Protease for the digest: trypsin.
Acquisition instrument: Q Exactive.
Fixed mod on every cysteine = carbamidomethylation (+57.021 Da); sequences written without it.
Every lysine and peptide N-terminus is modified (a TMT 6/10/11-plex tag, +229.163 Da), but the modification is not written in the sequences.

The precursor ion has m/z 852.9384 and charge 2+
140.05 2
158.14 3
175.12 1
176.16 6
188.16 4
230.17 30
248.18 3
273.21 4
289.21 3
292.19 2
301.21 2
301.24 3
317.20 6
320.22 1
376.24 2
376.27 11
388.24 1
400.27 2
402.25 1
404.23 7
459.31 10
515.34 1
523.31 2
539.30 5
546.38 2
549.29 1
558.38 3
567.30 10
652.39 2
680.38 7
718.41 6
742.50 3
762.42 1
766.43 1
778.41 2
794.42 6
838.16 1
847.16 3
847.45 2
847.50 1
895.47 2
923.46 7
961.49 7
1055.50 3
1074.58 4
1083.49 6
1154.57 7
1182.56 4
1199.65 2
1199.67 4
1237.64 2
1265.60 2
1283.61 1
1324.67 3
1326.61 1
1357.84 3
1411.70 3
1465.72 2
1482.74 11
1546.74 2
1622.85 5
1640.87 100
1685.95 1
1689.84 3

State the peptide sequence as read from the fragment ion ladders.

The 2+ precursor at m/z 852.9384 corresponds to a neutral mass of 1703.862 Da.

In the b series, reading runs from the N-terminus and begins at a proton (1.007):
b1 317.20: +316.19 = S with the terminal +229.16
b2 404.23: +87.03 = S
b3 567.30: +163.07 = Y
b4 680.38: +113.08 = L/I
b5 794.42: +114.04 = N
b6 923.46: +129.04 = E
b7 1083.49: +160.03 = C(+57.02)
b8 1182.56: +99.07 = V
Going from the last b ion to the whole peptide (MH+ minus water): 504.30 = maybe K(+229.16) + M(+15.99); order not shown

These steps get as far as SSYLNECV<gap 504.30>, leaving the gaps open. Leu and Ile weigh the same, so both are written L.

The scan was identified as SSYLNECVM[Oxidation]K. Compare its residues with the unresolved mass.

504.30: M[Oxidation]K[TMT6plex], 504.293 by calculation
Total: 1703.863 Da calculated, 1703.862 Da from the precursor.

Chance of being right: 0.99
Fragment assignments: intact tag = 230.17, y1+ = 376.27, b3+ = 567.30, y2-CH4SO+ = 459.31, a8+ = 1154.57, b2+ = 404.23, b6+ = 923.46, b4+ = 680.38, y6-CH4SO+ = 961.49, b7+ = 1083.49, b1+ = 317.20, y4-CH4SO+ = 718.41, b5+ = 794.42, a3+ = 539.30, b8+ = 1182.56, y7-CH4SO+ = 1074.58, y3-CH4SO+ = 558.38, a7+ = 1055.50, a1+ = 289.21, y9-CH4SO+ = 1324.67, y5-CH4SO+ = 847.45, a2+ = 376.24, a6+ = 895.47, b9-CH4SO+ = 1265.60, a4+ = 652.39, y8-CH4SO+ = 1237.64, y2+ = 523.31, a5+ = 766.43, b3-H2O+ = 549.29